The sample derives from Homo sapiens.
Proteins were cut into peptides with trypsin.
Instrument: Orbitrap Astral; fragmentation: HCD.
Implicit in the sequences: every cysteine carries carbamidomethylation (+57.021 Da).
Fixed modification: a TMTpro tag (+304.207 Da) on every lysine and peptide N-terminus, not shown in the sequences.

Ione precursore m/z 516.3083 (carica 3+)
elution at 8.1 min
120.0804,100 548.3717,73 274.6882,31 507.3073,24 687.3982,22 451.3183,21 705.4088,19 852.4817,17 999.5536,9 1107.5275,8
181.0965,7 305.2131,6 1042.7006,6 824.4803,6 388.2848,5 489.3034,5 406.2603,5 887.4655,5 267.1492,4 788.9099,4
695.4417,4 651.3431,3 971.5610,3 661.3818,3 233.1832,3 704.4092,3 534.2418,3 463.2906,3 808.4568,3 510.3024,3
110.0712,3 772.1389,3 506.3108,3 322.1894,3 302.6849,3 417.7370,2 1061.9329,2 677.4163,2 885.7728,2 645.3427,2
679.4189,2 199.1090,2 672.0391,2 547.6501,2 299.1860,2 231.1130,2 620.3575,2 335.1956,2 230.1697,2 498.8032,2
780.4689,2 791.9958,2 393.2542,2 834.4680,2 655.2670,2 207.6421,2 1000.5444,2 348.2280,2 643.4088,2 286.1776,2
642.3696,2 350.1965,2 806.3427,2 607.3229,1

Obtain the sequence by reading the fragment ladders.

The uncharged mass of the precursor at m/z 516.3083 (3+) is 1545.903 Da.

y series from the C-terminal end, starting value H2O + H+ (19.018):
y1 451.3183: +432.3005 = K(+304.21)
y2 548.3717: +97.0534 = P
y3 695.4417: +147.0700 = F
From the last y ion up to MH+: 851.47 = a gap, left open

b-ion series, N-terminus onward, starting at 1.007 (a proton):
b1 406.2603: +405.2530 = T with the terminal +304.21
b2 507.3073: +101.0470 = T
b4 705.4088: +198.1015 = a gap that could be P + T
b5 852.4817: +147.0729 = F
b6 999.5536: +147.0719 = F
How far from the last b ion to MH+ minus water? 529.35 = a gap that could be K(+304.21) + P

These singly charged ions give only part of the sequence: TT<gap 198.1015>FFPK.

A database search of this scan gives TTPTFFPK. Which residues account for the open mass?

198.1015 Da is PT, whose residues add up to 198.100.
Total: 1545.905 Da calculated, 1545.903 Da from the precursor.

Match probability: 0.99
Labelled peaks: {"120.0804": "imm F", "181.0965": "internal TP-H2O", "199.1090": "internal TP", "274.6882": "y2 2+", "305.2131": "whole tag", "348.2280": "y3 2+", "406.2603": "b1", "451.3183": "y1", "489.3034": "b2-H2O", "507.3073": "b2", "510.3024": "parent-H2O 3+", "548.3717": "y2", "677.4163": "a4", "687.3982": "b4-H2O", "695.4417": "y3", "705.4088": "b4", "824.4803": "a5", "834.4680": "b5-H2O", "852.4817": "b5", "999.5536": "b6"}